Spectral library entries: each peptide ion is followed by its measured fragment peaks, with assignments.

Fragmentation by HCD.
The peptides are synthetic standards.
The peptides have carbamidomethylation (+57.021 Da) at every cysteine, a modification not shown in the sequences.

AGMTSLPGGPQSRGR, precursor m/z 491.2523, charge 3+
110.071 2.5 | 112.087 1.7 immonium R-17 | 113.071 2.4 | 120.081 2.0 | 127.087 1.6 int. PG-28 |
129.066 2.2 b2 | 129.102 7.2 | 130.086 2.0 | 136.076 1.8 | 147.113 2.8 |
155.081 3.9 int. PG | 160.079 2.2 | 161.074 1.5 int. GM-28 | 161.092 1.3 int. TS-28 | 171.076 2.1 int. TS-18 |
173.128 6.6 int. SL-28 | 175.119 3.8 y1 | 183.113 1.0 int. SL-18 | 189.069 2.0 int. GM | 189.087 2.5 int. TS |
197.128 1.5 | 199.180 2.8 | 201.123 2.1 int. SL | 205.101 1.6 int. MT-28 | 212.103 2.7 int. PGG |
215.085 2.9 int. MT-18 | 226.118 1.1 int. PQ | 227.176 1.2 | 232.140 2.7 y2 | 233.096 3.3 int. MT |
260.107 1.9 b3 | 266.150 1.0 | 272.106 1.7 int. GMT-18 | 284.106 1.4 | 284.161 3.3 |
290.116 2.6 int. GMT | 302.116 2.7 | 304.499 2.5 | 310.177 1.6 | 311.171 1.6 |
341.127 1.7 | 342.181 2.2 y6-17^2 | 343.142 1.1 b4-18 | 350.696 2.6 y6^2 | 359.137 1.5 |
361.152 1.6 b4 | 370.692 1.4 y7-17^2 | 379.207 4.1 y7^2 | 407.717 7.3 y8^2 | 412.164 1.1 |
426.227 2.9 | 430.169 1.1 | 434.232 1.0 | 435.230 2.1 | 438.724 1.3 |
439.217 1.8 | 447.238 3.1 y9-18^2 | 447.731 24.4 y9-17^2 | 454.212 1.4 | 456.243 100.0 y9^2 |
503.779 1.1 y10-18^2 | 504.276 2.3 y10-17^2 | 512.786 12.7 y10^2 | 522.264 2.1 | 547.295 1.8 y11-18^2 |
551.263 1.1 | 556.302 21.2 y11^2 | 584.813 2.5 | 586.307 1.7 y5-17 | 588.817 1.2 |
597.821 2.6 y12-18^2 | 606.825 26.6 y12^2 | 611.818 3.3 | 658.324 2.0 b7 | 663.340 1.0 y13-18^2 |
672.349 2.8 y13^2 | 680.346 1.4 | 683.356 2.9 y6-17 | 692.350 1.1 y14-17^2 | 700.392 1.1 y6 |
700.858 4.9 y14^2 | 737.369 1.5 | 740.379 4.1 y7-17 | 754.394 3.4 | 755.386 5.9 |
757.407 1.4 y7 | 772.404 1.4 | 797.401 10.0 y8-17 | 814.429 3.1 y8 | 851.449 1.8 |
869.451 1.9 | 894.453 8.9 y9-17 | 911.479 7.2 y9
How sure: firm, 99%

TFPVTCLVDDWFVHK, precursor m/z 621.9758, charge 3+
101.071 3.8 | 110.071 5.0 immonium H | 119.082 1.7 | 120.081 10.9 immonium F | 129.102 1.5 y1-18 |
130.087 1.3 y1-17 | 132.080 1.1 | 147.113 4.0 y1 | 156.077 1.1 | 158.096 1.7 |
159.092 5.0 immonium W | 169.134 24.6 int. PV-28 | 176.107 4.0 | 177.102 4.3 | 197.128 14.3 int. PV |
201.123 1.6 int. VT | 203.119 1.2 | 221.128 100.0 a2 | 237.134 2.1 int. VH | 246.126 1.7 int. CL-28 |
249.123 14.9 b2 | 254.150 1.1 | 262.086 6.8 int. TC | 266.161 6.3 y2-18 | 272.153 2.0 |
274.122 2.3 int. CL | 280.166 2.1 int. PVT-18 | 284.171 18.1 y2 | 286.148 1.3 | 298.176 9.1 int. PVT |
343.143 1.1 | 350.188 1.4 y5-17^2 | 358.696 2.2 y5^2 | 367.196 1.4 | 373.190 1.2 int. CLV |
375.168 6.7 int. TCL | 383.240 7.2 y3 | 416.211 1.8 y6^2 | 417.138 1.3 int. DDW | 430.212 2.3 |
440.198 2.1 | 458.206 11.3 int. PVTC | 473.723 1.8 y7^2 | 474.235 3.7 int. VTCL | 480.282 3.1 |
523.259 1.3 y8^2 | 530.309 8.2 y4 | 533.267 3.1 | 539.268 7.7 y13^3 | 543.298 3.2 |
553.277 1.7 | 564.206 1.3 int. DDWF | 571.291 13.1 y9-17^2 | 659.815 2.5 y10^2 | 663.287 1.0 |
670.357 3.9 int. PVTCLV | 701.331 1.2 y11-18^2 | 710.340 12.1 y11^2 | 716.389 9.9 y5 | 735.350 1.6 |
735.853 1.7 | 744.348 1.3 | 759.874 3.7 y12^2 | 774.475 1.6 | 785.382 3.3 |
799.393 3.5 y13-18^2 | 800.359 2.0 | 808.401 20.2 y13^2 | 831.413 6.7 y6 | 900.416 5.5 |
928.430 2.4 y7-18 | 946.443 20.7 y7 | 1027.487 1.2 | 1028.511 1.2 | 1037.436 1.3 |
1045.509 14.3 y8 | 1086.494 1.6 | 1136.510 1.3 | 1158.588 7.1 y9 | 1233.566 1.5 |
1318.625 4.4 y10 | 1319.612 3.6 | 1320.637 1.8 | 1419.670 10.9 y11 | 1518.727 1.2 y12 |
1519.751 1.2
How sure: firm, 99%

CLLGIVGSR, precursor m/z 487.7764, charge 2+
120.081 7.9 | 129.102 5.9 | 130.086 2.4 | 133.043 5.4 a1 | 136.076 7.2 |
145.061 2.0 int. GS | 147.113 9.0 | 155.117 2.7 | 159.091 1.6 | 167.103 2.3 |
173.128 3.5 | 175.118 5.4 y1 | 178.086 5.0 | 179.048 3.8 | 183.112 6.5 |
185.128 2.5 | 199.180 6.4 int. LL-28 | 201.123 4.1 | 205.135 2.1 | 206.079 1.8 |
214.154 1.8 | 215.139 2.9 | 216.099 2.0 | 217.133 1.8 | 221.092 2.4 |
227.175 3.6 int. LL | 228.135 2.5 | 229.098 1.6 | 233.166 2.3 | 242.150 3.0 |
243.134 3.1 | 244.166 3.5 | 246.127 80.2 a2 | 250.139 1.6 | 256.111 1.7 b2-18 |
260.196 3.8 | 261.159 4.2 | 268.150 5.7 | 271.174 2.0 | 272.174 2.0 |
274.122 58.2 b2 | 284.195 1.6 int. LLG | 293.113 2.4 | 319.174 12.3 y3 | 322.144 4.1 |
325.172 4.0 | 329.185 1.9 | 330.167 5.1 | 341.219 5.3 | 351.221 1.7 y7^2 |
359.211 2.6 a3 | 373.279 1.8 | 387.206 21.0 b3 | 388.203 3.4 | 398.240 3.4 |
406.198 2.0 | 409.173 2.2 | 418.241 23.3 y4 | 443.232 3.2 | 444.232 7.6 b4 |
452.210 5.6 | 459.262 3.6 | 465.210 5.9 | 470.220 20.9 | 470.301 3.5 |
477.234 3.1 | 478.271 3.6 | 478.772 15.7 precursor-18^2 | 479.267 11.8 precursor-17^2 | 497.310 3.6 |
529.320 3.9 a5 | 531.327 10.6 y5 | 532.316 2.5 | 544.318 3.2 | 557.320 3.3 b5 |
568.348 9.4 | 588.346 84.9 y6 | 603.319 8.0 | 634.364 1.7 | 657.374 3.1 |
658.370 1.7 | 681.432 1.7 | 682.432 2.0 | 701.430 100.0 y7 | 716.416 8.1 |
732.433 2.4 | 733.431 4.5 | 745.423 3.1 | 746.413 2.2 | 747.403 1.8 |
757.437 1.8 | 768.458 4.5 | 773.468 3.0 | 789.421 1.7 | 795.407 1.9 |
801.500 1.8 | 814.510 4.8 y8 | 829.489 4.2 | 860.466 3.0 | 870.793 1.6
How sure: firm, 99%

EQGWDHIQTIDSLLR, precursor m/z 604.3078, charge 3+
101.071 3.4 immonium Q | 102.055 5.4 a1 | 110.071 11.0 immonium H | 120.081 3.4 | 129.066 46.6 |
147.076 12.6 | 159.092 16.9 immonium W | 175.119 19.3 y1 | 187.144 9.4 | 195.077 10.3 |
212.103 21.0 | 214.083 3.3 | 216.114 6.9 int. GW-28 | 222.087 3.7 | 223.071 11.3 |
223.155 5.6 int. HI-28 | 225.099 6.1 int. DH-28 | 229.118 3.6 int. ID | 233.165 3.2 | 240.098 56.0 b2-18 |
241.079 7.5 b2-17 | 244.109 7.8 int. GW | 251.150 6.5 int. HI | 253.093 27.5 int. DH | 258.108 8.4 b2 |
271.177 5.7 y2-17 | 288.202 11.3 y2 | 297.120 10.5 b3-18 | 316.150 3.3 int. IDS | 338.181 3.7 |
359.135 3.2 int. GWD | 366.177 13.3 int. DHI | 383.201 4.4 | 401.286 9.8 y3 | 402.178 4.2 |
410.692 3.5 | 438.177 13.5 | 439.175 7.1 int. WDH | 455.204 21.9 | 464.265 5.8 y8-18^2 |
466.173 5.9 | 468.200 10.3 | 483.199 9.1 b4-18 | 488.319 72.5 y4 | 494.237 9.9 int. DHIQ |
496.194 17.4 int. GWDH | 521.725 3.3 | 522.220 3.6 | 530.231 4.3 | 530.729 8.1 |
539.242 7.4 b9-18^2 | 555.623 4.7 | 564.262 5.4 | 577.274 4.9 | 581.284 14.5 |
585.337 4.8 y5-18 | 586.320 5.5 y5-17 | 586.962 4.7 | 589.337 3.5 y10-18^2 | 595.288 3.2 |
598.343 28.3 y10^2 | 607.225 3.7 | 609.277 18.8 | 626.299 3.9 | 638.343 3.4 |
646.853 9.8 y11-18^2 | 655.857 28.2 y11^2 | 707.294 5.0 | 716.429 43.2 y6 | 718.258 7.2 |
735.284 17.5 b6-18 | 737.336 11.4 | 738.349 4.0 | 740.393 4.0 | 748.898 9.5 y12^2 |
759.888 5.6 | 760.399 3.6 | 768.403 14.3 y13-18^2 | 768.902 15.2 y13-18^2 M+1 | 777.407 100.0 y13^2 |
799.465 5.2 y7-18 | 817.478 66.9 y7 | 820.375 8.4 | 831.345 7.7 | 832.924 12.4 y14-17^2 |
838.383 5.5 | 848.368 22.9 b7-18 | 865.389 3.9 | 927.526 9.1 y8-18 | 928.514 14.6 y8-17 |
945.537 53.8 y8 | 959.404 5.9 | 976.427 15.8 b8-18 | 1033.454 3.8 | 1042.427 5.5 |
1058.621 27.1 y9 | 1059.456 11.0 | 1060.444 13.6 | 1077.474 12.0 b9-18 | 1195.673 3.6 y10
How sure: firm, 99%

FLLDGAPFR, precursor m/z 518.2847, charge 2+
112.087 1.4 immonium R-17 | 120.081 83.4 immonium F | 129.102 1.1 | 136.076 1.5 | 157.110 1.2 y1-18 |
157.134 5.2 | 158.093 2.1 y1-17 | 175.119 15.6 y1 | 183.113 1.5 | 185.128 4.6 |
199.181 6.6 int. LL-28 | 201.123 3.0 int. LD-28 | 217.133 4.4 int. PF-28 | 226.119 1.1 int. GAP | 227.175 2.5 int. LL |
229.118 3.2 int. LD | 233.165 96.8 a2 | 244.093 2.2 int. DGA | 245.128 6.7 int. PF | 249.124 1.8 |
261.160 30.2 b2 | 262.158 6.1 | 274.122 1.5 | 286.140 4.8 int. LDG | 305.160 2.8 y2-17 |
311.171 2.1 | 314.171 1.7 | 322.187 1.1 y2 | 329.182 1.4 | 341.145 1.0 int. DGAP |
357.175 1.4 int. LDGA | 359.208 4.7 | 402.214 26.8 y3-17 | 419.240 19.6 y3 | 473.249 1.2 y4-17 |
490.278 5.0 y4 | 530.273 1.6 y5-17 | 536.319 1.6 | 547.299 100.0 y5 | 607.356 2.3 |
608.360 4.2 | 632.400 1.6 | 644.315 1.7 y6-18 | 645.299 3.1 y6-17 | 662.326 53.5 y6 |
696.380 1.7 | 720.437 1.3 | 721.445 3.0 | 757.401 2.5 y7-18 | 758.368 1.4 |
775.410 65.0 y7 | 850.488 3.9 | 888.495 6.0 y8 | 921.526 2.4
How sure: firm, 99%

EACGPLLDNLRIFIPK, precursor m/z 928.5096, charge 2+
120.081 3.6 immonium F | 129.102 9.0 y1-18 | 133.043 2.2 immonium C(cam) | 147.113 6.4 y1 | 159.092 1.6 |
226.155 11.8 y2-18 | 243.116 1.7 | 244.166 100.0 y2 | 261.158 2.8 | 309.119 1.6 |
315.112 1.6 int. CGP | 343.107 3.4 b3-18 | 357.250 8.8 y3 | 361.119 3.9 b3 | 393.363 1.5 |
407.266 1.5 | 418.140 1.7 b4 | 496.279 1.9 | 497.181 1.9 b5-18 | 504.317 1.5 y4 |
535.629 1.5 | 564.042 1.6 | 595.298 2.2 | 610.267 3.2 b6-18 | 611.307 4.3 b11-18^2 |
617.403 1.6 y5 | 620.312 2.7 b11^2 | 628.276 2.4 b6 | 636.349 1.7 | 650.346 3.7 |
662.860 2.1 | 667.850 2.4 b12-18^2 | 676.852 10.9 b12^2 | 719.943 7.0 y12^2 | 723.351 2.0 b7-18 |
731.427 1.7 | 736.389 6.2 | 741.369 3.7 | 741.880 1.8 b13-17^2 | 748.455 8.1 y13^2 |
750.387 14.0 b13^2 | 757.471 2.4 | 773.505 2.9 y6 | 775.333 1.7 | 776.829 1.6 |
792.931 3.9 | 798.914 1.7 | 806.928 9.6 b14^2 | 828.470 17.1 y14^2 | 855.458 2.8 b15^2 |
856.389 2.6 b8 | 856.650 2.0 | 863.987 7.8 y15^2 | 872.502 3.1 | 874.447 3.0 |
886.307 1.5 | 895.954 2.0 | 896.495 1.9 | 896.970 3.0 | 899.916 1.7 |
900.442 8.4 | 906.475 4.7 | 910.988 1.7 | 918.984 3.2 | 919.507 57.1 precursor-18^2 |
920.496 3.1 | 933.644 1.5 | 1000.633 8.5 y8 | 1052.491 1.5 | 1092.524 1.8 |
1115.660 13.6 y9 | 1134.637 1.6 | 1142.599 1.6 | 1195.723 2.2 | 1228.742 6.3 y10 |
1239.616 1.7 b11 | 1245.656 1.5 | 1252.747 3.6 | 1290.213 1.8 | 1297.693 3.7 |
1334.703 1.5 | 1338.717 4.0 | 1342.854 1.5 | 1352.708 4.0 b12 | 1412.778 3.9 |
1438.880 5.5 y12 | 1481.772 2.9 b13-18 | 1483.795 3.7 | 1495.893 8.2 y13 | 1499.771 10.8 b13 |
1557.320 1.5 | 1576.803 1.6 | 1584.856 11.4 a14 | 1594.831 7.7 b14-18 | 1595.855 3.0 |
1612.852 84.3 b14 | 1619.790 1.5 | 1648.507 1.6 | 1728.901 1.5 | 1739.646 1.5
How sure: firm, 99%